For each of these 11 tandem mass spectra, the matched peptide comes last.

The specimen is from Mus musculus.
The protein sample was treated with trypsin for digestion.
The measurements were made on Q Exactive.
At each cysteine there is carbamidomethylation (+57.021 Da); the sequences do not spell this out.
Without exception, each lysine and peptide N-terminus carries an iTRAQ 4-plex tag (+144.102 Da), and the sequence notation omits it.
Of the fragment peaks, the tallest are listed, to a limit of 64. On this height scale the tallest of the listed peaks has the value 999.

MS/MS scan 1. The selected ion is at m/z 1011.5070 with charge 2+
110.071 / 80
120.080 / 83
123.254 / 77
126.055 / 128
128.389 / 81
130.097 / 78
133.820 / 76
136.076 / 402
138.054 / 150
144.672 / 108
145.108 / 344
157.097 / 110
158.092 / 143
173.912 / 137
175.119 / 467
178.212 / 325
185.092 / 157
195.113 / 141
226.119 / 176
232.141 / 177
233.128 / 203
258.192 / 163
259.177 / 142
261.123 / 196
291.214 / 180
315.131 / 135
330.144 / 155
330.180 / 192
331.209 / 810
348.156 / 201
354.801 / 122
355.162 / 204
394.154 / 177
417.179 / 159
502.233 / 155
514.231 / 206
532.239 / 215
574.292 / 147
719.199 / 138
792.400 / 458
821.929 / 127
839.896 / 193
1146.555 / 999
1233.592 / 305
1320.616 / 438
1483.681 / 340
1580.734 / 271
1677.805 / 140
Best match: LSPPYSSPQEFAQDVGR - 0.99
Chemical formula: C87[13C]3H136N23[15N]O29 | Monoisotopic mass: 2020.9976 Da | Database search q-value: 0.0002 | Order not shown by the fragments: S2-P3, P8-E10, F11-A12, Q13-D14
Marked peaks: [(120.080, "immonium F"), (136.076, "immonium Y"), (145.108, "whole tag"), (157.097, "int(VG)"), (158.092, "y1-NH3"), (175.119, "y1"), (185.092, "int(SP)"), (195.113, "int(PP)"), (226.119, "int(PQ)"), (232.141, "y2"), (233.128, "int(PY-CO)"), (258.192, "b1"), (261.123, "int(PY)"), (315.131, "int(AQD)"), (330.144, "int(PYS-H2O)"), (331.209, "y3"), (348.156, "int(PYS)"), (355.162, "int(PQE)"), (502.233, "int(PQEF)"), (532.239, "int(PPYSS)"), (574.292, "y5"), (792.400, "y7"), (1146.555, "y10"), (1233.592, "y11"), (1320.616, "y12"), (1483.681, "y13"), (1580.734, "y14")]

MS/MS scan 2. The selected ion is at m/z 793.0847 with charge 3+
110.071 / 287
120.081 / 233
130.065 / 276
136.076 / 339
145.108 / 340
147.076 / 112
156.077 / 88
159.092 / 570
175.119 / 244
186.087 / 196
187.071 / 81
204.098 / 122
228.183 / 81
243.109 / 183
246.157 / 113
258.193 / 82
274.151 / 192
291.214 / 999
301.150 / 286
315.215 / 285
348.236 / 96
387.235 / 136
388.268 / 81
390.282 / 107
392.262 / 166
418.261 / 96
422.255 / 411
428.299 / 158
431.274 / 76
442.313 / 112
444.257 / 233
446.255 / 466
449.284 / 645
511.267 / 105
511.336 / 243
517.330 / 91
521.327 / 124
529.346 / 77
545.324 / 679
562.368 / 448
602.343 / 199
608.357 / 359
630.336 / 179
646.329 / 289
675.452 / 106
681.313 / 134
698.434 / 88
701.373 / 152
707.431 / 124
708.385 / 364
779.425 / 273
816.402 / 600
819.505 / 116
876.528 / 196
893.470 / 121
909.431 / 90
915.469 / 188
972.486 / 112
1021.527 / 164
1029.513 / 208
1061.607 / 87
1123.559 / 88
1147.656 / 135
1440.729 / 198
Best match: EIGWADVGGWTGQGGSILGTK - 0.99
Chemical formula: C101[13C]6H165N27[15N]2O32 | Monoisotopic mass: 2376.2317 Da | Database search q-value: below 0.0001 | Order not shown by the fragments: W10-T11, G12-Q13, G15-S16
Marked peaks: [(145.108, "whole tag"), (159.092, "immonium W"), (243.109, "int(GQG)"), (246.157, "a1"), (274.151, "b1"), (291.214, "y1"), (387.235, "b2"), (392.262, "y2"), (431.274, "y3-H2O"), (444.257, "b3"), (449.284, "y3"), (562.368, "y4"), (602.343, "a4"), (630.336, "b4"), (675.452, "y5"), (701.373, "b5"), (816.402, "b6"), (819.505, "y7"), (876.528, "y8"), (915.469, "b7"), (972.486, "b8"), (1029.513, "b9"), (1061.607, "y10")]

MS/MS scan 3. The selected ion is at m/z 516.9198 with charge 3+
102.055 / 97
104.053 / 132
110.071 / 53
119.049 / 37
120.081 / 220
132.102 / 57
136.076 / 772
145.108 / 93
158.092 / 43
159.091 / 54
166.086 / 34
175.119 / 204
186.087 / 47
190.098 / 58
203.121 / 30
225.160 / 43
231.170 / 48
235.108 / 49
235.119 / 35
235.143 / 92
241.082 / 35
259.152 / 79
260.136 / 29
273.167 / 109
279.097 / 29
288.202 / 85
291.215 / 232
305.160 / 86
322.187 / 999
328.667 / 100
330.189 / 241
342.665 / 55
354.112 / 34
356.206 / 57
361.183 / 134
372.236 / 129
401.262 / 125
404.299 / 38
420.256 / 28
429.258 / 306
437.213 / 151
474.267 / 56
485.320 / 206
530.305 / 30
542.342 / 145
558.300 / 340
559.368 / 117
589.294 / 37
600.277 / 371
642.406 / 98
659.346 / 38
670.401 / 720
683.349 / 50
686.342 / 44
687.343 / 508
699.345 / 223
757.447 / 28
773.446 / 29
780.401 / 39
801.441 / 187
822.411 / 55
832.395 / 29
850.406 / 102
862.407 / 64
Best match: NAVEEYVYDFR - 0.99
Chemical formula: C68[13C]3H101N16[15N]O22 | Monoisotopic mass: 1547.7378 Da | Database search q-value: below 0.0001 | Order not shown by the fragments: none
Marked peaks: [(102.055, "immonium E"), (120.081, "immonium F"), (136.076, "immonium Y"), (145.108, "whole tag"), (158.092, "y1-NH3"), (175.119, "y1"), (259.152, "b1"), (279.097, "int(YD)"), (305.160, "y2-NH3"), (322.187, "y2"), (330.189, "b2"), (401.262, "a3"), (429.258, "b3"), (437.213, "y3"), (530.305, "a4"), (558.300, "b4"), (600.277, "y4"), (659.346, "a5"), (687.343, "b5"), (699.345, "y5"), (822.411, "a6"), (832.395, "b6-H2O"), (850.406, "b6"), (862.407, "y6")]

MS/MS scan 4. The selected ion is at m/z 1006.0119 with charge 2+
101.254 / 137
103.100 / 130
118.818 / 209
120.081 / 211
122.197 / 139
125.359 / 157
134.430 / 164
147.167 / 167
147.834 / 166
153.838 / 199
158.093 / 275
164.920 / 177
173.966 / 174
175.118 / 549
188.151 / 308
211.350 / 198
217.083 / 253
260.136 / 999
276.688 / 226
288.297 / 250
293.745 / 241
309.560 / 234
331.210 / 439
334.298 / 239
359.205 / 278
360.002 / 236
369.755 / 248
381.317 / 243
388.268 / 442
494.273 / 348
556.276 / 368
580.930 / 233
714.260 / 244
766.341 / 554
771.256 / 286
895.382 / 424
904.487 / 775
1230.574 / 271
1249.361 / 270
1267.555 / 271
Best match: DVYEDELVPVFETVGR - 0.90
Chemical formula: C88[13C]3H139N20[15N]O30 | Monoisotopic mass: 2010.0068 Da | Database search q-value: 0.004 | Order not shown by the fragments: Y3-D5, L7-V8, P9-T13, V14-G15
Marked peaks: [(120.081, "immonium F"), (158.093, "y1-NH3"), (175.118, "y1"), (260.136, "b1"), (331.210, "y3"), (359.205, "b2"), (494.273, "a3"), (766.341, "b5"), (895.382, "b6"), (904.487, "y8")]

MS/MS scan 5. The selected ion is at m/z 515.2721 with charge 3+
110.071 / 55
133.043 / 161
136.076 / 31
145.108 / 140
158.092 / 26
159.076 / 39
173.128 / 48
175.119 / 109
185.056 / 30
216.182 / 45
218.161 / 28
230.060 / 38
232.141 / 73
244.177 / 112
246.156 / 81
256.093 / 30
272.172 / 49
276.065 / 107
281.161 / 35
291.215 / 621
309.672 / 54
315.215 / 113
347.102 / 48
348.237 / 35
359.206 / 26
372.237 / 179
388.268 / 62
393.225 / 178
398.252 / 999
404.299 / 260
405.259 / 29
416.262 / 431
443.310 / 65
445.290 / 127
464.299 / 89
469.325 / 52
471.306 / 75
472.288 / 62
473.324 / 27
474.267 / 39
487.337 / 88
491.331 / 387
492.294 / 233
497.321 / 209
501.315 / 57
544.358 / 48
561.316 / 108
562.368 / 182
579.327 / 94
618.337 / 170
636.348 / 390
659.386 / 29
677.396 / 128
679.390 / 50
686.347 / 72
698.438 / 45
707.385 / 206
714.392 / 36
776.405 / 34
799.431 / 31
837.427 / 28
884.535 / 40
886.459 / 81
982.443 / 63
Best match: TFVSGACDASIK - 0.99
Chemical formula: C61[13C]6H110N16[15N]2O21S | Monoisotopic mass: 1542.7956 Da | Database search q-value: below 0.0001 | Order not shown by the fragments: none
Marked peaks: [(133.043, "immonium C(cam)"), (145.108, "whole tag"), (159.076, "int(AS)"), (218.161, "a1"), (246.156, "b1"), (276.065, "int(CD)"), (291.215, "y1"), (347.102, "int(ACD)"), (393.225, "b2"), (404.299, "y2"), (464.299, "a3"), (473.324, "y3-H2O"), (491.331, "y3"), (492.294, "b3"), (544.358, "y4-H2O"), (561.316, "b4-H2O"), (562.368, "y4"), (579.327, "b4"), (618.337, "b5-H2O"), (636.348, "b5"), (659.386, "y5-H2O"), (677.396, "y5"), (679.390, "a6"), (707.385, "b6"), (837.427, "y6"), (982.443, "b8")]

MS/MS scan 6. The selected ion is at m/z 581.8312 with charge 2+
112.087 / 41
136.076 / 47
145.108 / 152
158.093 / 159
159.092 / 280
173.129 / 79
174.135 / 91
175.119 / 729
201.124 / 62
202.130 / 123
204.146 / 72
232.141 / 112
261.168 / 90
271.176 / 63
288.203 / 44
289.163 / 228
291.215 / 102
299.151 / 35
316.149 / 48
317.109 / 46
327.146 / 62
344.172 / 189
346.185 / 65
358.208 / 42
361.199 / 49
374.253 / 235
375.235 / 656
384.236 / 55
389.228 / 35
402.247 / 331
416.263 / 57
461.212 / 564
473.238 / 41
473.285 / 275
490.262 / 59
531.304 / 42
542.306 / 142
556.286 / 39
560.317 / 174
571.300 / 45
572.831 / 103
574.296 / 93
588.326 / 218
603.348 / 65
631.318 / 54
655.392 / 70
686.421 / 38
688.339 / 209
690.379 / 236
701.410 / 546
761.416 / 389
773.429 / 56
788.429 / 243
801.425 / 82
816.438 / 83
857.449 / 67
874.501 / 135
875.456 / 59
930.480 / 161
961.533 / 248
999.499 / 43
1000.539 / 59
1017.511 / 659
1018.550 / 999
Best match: GSLASLDSLR - 0.99
Chemical formula: C46[13C]3H87N14[15N]O17 | Monoisotopic mass: 1161.6475 Da | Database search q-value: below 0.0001 | Order not shown by the fragments: none
Marked peaks: [(112.087, "immonium R-NH3"), (145.108, "whole tag"), (158.093, "y1-NH3"), (173.129, "int(SL-CO)"), (174.135, "a1"), (175.119, "y1"), (201.124, "int(SL)"), (202.130, "b1"), (261.168, "a2"), (271.176, "y2-NH3"), (288.203, "y2"), (289.163, "b2"), (316.149, "int(SLD)"), (358.208, "y3-NH3"), (374.253, "a3"), (375.235, "y3"), (384.236, "b3-H2O"), (402.247, "b3"), (473.238, "y4-NH3"), (473.285, "b4"), (490.262, "y4"), (542.306, "b5-H2O"), (560.317, "b5"), (572.831, "precursor-H2O^2+"), (603.348, "y5"), (655.392, "b6-H2O"), (690.379, "y6"), (761.416, "y7"), (788.429, "b7"), (857.449, "b8-H2O"), (874.501, "y8"), (875.456, "b8"), (961.533, "y9")]

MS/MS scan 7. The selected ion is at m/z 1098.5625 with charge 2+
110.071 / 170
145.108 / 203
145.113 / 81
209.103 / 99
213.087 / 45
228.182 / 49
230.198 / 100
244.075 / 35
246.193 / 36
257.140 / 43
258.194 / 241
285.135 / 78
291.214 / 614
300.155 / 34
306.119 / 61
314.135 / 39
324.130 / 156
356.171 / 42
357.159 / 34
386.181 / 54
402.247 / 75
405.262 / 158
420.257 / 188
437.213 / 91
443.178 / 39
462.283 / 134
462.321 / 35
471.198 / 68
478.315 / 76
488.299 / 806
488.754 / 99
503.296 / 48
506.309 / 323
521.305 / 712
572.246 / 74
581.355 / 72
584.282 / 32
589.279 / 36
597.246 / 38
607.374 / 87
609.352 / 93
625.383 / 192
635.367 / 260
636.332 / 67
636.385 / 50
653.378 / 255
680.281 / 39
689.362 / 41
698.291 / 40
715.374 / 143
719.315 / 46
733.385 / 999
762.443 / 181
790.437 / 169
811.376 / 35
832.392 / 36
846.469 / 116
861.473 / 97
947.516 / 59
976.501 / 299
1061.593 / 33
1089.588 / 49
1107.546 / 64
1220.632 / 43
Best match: LFTFHADICTLPDTEK - 0.99
Chemical formula: C94[13C]6H154N22[15N]2O29S | Monoisotopic mass: 2195.1176 Da | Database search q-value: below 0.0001 | Order not shown by the fragments: none
Marked peaks: [(110.071, "immonium H"), (145.108, "whole tag"), (209.103, "int(HA)"), (213.087, "int(PD)"), (230.198, "a1"), (257.140, "int(FH-CO)"), (258.194, "b1"), (285.135, "int(FH)"), (291.214, "y1"), (300.155, "int(ADI)"), (314.135, "int(PDT)"), (324.130, "int(HAD)"), (356.171, "int(FHA)"), (386.181, "int(TFH)"), (402.247, "y2-H2O"), (405.262, "b2"), (420.257, "y2"), (437.213, "int(HADI)"), (443.178, "int(PDTE)"), (471.198, "int(FHAD)"), (478.315, "a3"), (488.299, "b3-H2O"), (503.296, "y3-H2O"), (506.309, "b3"), (521.305, "y3"), (625.383, "a4"), (635.367, "b4-H2O"), (636.332, "y4"), (653.378, "b4"), (715.374, "y5-H2O"), (733.385, "y5"), (762.443, "a5"), (790.437, "b5"), (846.469, "y6"), (861.473, "b6"), (947.516, "y7"), (976.501, "b7"), (1061.593, "a8"), (1089.588, "b8"), (1107.546, "y8"), (1220.632, "y9")]

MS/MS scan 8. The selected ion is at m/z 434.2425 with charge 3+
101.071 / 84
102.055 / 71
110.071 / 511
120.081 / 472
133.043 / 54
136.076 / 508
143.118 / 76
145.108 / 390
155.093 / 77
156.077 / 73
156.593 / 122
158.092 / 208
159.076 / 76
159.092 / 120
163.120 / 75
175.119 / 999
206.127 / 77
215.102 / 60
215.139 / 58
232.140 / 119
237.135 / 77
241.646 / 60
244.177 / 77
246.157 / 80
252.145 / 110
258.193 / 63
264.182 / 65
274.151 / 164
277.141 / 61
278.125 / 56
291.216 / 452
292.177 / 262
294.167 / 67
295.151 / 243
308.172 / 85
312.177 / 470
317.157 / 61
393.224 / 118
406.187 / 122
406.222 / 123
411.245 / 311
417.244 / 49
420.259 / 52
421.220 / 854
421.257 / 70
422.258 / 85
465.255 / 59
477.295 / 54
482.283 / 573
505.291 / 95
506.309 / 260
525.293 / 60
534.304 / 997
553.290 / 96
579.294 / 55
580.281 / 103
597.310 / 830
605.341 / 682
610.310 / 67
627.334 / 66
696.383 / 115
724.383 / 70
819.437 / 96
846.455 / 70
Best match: FELAVDAVHR - 0.99
Chemical formula: C56[13C]3H93N16[15N]O16 | Monoisotopic mass: 1299.7057 Da | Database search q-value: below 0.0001 | Order not shown by the fragments: none
Marked peaks: [(102.055, "immonium E"), (110.071, "immonium H"), (120.081, "immonium F"), (145.108, "whole tag"), (156.593, "y2^2+"), (158.092, "y1-NH3"), (175.119, "y1"), (206.127, "y3^2+"), (215.102, "int(VD)"), (237.135, "int(VH)"), (241.646, "y4^2+"), (264.182, "a1"), (292.177, "b1"), (294.167, "y2-H2O"), (295.151, "y2-NH3"), (308.172, "int(AVH)"), (312.177, "y2"), (393.224, "a2"), (411.245, "y3"), (421.220, "b2"), (465.255, "y4-NH3"), (482.283, "y4"), (506.309, "a3"), (534.304, "b3"), (579.294, "y5-H2O"), (580.281, "y5-NH3"), (597.310, "y5"), (605.341, "b4"), (696.383, "y6"), (819.437, "b6")]

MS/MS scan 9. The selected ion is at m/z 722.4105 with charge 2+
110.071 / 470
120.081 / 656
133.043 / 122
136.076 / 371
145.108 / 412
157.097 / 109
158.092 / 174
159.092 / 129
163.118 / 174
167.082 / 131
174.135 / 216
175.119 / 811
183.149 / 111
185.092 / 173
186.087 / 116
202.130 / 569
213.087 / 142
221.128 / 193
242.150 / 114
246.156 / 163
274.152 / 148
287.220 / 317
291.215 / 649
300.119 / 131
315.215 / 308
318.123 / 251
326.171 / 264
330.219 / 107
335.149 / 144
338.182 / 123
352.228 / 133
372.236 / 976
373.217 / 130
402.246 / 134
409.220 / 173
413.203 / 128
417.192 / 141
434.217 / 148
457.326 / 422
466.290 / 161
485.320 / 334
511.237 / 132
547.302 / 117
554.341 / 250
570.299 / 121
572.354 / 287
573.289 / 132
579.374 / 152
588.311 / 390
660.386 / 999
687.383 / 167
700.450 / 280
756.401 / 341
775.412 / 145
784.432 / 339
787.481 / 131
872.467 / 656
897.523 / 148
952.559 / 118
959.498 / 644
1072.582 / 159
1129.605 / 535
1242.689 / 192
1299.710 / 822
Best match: GLGLSPDLIVCR - 0.99
Chemical formula: C60[13C]3H110N17[15N]O18S | Monoisotopic mass: 1442.8037 Da | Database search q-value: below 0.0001 | Order not shown by the fragments: none
Marked peaks: [(133.043, "immonium C(cam)"), (145.108, "whole tag"), (157.097, "int(SP-CO)"), (158.092, "y1-NH3"), (167.082, "int(SP-H2O)"), (174.135, "a1"), (175.119, "y1"), (185.092, "int(SP)"), (202.130, "b1"), (213.087, "int(PD)"), (287.220, "a2"), (300.119, "int(SPD)"), (315.215, "b2"), (318.123, "y2-NH3"), (326.171, "int(PDL)"), (335.149, "y2"), (372.236, "b3"), (413.203, "int(LSPD)"), (417.192, "y3-NH3"), (434.217, "y3"), (457.326, "a4"), (485.320, "b4"), (547.302, "y4"), (554.341, "b5-H2O"), (572.354, "b5"), (660.386, "y5"), (775.412, "y6"), (784.432, "b7"), (872.467, "y7"), (897.523, "b8"), (959.498, "y8"), (1072.582, "y9"), (1129.605, "y10"), (1242.689, "y11")]

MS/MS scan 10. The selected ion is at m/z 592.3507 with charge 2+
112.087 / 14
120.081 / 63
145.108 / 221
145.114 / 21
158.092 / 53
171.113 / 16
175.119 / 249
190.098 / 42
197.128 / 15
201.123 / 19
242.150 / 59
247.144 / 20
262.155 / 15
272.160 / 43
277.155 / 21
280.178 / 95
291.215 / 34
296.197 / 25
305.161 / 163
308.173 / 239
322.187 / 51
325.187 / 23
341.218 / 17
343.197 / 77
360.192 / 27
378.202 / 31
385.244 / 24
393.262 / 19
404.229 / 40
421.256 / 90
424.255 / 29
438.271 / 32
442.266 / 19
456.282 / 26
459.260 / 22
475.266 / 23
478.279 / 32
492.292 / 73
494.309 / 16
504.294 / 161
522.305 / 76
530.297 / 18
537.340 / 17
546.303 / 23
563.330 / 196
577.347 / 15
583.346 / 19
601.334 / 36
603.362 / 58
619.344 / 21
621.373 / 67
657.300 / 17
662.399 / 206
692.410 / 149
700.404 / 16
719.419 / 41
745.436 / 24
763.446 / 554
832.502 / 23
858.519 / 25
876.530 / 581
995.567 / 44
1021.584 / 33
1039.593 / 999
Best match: YLTVAAVFR - 0.99
Chemical formula: C54[13C]3H90N13[15N]O13 | Monoisotopic mass: 1182.6883 Da | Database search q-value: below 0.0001 | Order not shown by the fragments: none
Marked peaks: [(112.087, "immonium R-NH3"), (120.081, "immonium F"), (145.108, "whole tag"), (158.092, "y1-NH3"), (171.113, "int(VA)"), (175.119, "y1"), (201.123, "int(TV)"), (242.150, "int(VAA)"), (247.144, "int(VF)"), (272.160, "int(TVA)"), (280.178, "a1"), (305.161, "y2-NH3"), (308.173, "b1"), (322.187, "y2"), (341.218, "int(VAAV)"), (343.197, "int(TVAA)"), (385.244, "int(LTVA)"), (393.262, "a2"), (404.229, "y3-NH3"), (421.256, "b2"), (475.266, "y4-NH3"), (492.292, "y4"), (494.309, "a3"), (504.294, "b3-H2O"), (522.305, "b3"), (546.303, "y5-NH3"), (563.330, "y5"), (583.346, "precursor-H2O^2+"), (603.362, "b4-H2O"), (621.373, "b4"), (662.399, "y6"), (692.410, "b5"), (745.436, "b6-H2O"), (763.446, "b6"), (858.519, "y8-H2O"), (876.530, "y8")]

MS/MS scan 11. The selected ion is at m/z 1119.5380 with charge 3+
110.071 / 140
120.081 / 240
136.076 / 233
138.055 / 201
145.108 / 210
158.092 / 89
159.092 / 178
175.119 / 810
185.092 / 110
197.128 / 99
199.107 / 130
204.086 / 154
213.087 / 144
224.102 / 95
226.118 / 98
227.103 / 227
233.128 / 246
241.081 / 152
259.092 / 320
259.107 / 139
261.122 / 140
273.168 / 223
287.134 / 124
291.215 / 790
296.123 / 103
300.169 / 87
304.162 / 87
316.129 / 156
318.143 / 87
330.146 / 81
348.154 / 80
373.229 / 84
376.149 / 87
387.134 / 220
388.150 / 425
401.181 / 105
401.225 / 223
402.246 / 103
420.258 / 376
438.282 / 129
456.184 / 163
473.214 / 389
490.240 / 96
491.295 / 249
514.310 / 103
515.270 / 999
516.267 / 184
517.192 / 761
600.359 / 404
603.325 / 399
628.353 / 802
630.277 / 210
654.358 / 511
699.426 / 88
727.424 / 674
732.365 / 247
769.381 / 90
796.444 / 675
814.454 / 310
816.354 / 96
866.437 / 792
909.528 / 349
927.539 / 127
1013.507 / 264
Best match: QGANIVSLPECFNSPYGTTYFPDYAEK - 0.99
Chemical formula: C147[13C]6H222N34[15N]2O47S | Monoisotopic mass: 3355.5951 Da | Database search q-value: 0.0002 | Order not shown by the fragments: G2-A3, P9-Y20
Marked peaks: [(120.081, "immonium F"), (136.076, "immonium Y"), (145.108, "whole tag"), (185.092, "int(SP)"), (199.107, "int(PE-CO)"), (213.087, "int(PD)"), (227.103, "int(PE)"), (233.128, "int(PY-CO)"), (261.122, "int(PY)"), (273.168, "b1"), (291.215, "y1"), (318.143, "int(PYG)"), (330.146, "int(SPY-H2O)"), (348.154, "int(SPY)"), (373.229, "a3"), (376.149, "int(PDY)"), (387.134, "int(PEC)"), (401.225, "b3"), (402.246, "y2-H2O"), (420.258, "y2"), (491.295, "y3"), (515.270, "b4"), (600.359, "a5"), (628.353, "b5"), (654.358, "y4"), (699.426, "a6"), (727.424, "b6"), (769.381, "y5"), (796.444, "b7-H2O"), (814.454, "b7"), (866.437, "y6"), (909.528, "b8-H2O"), (927.539, "b8"), (1013.507, "y7")]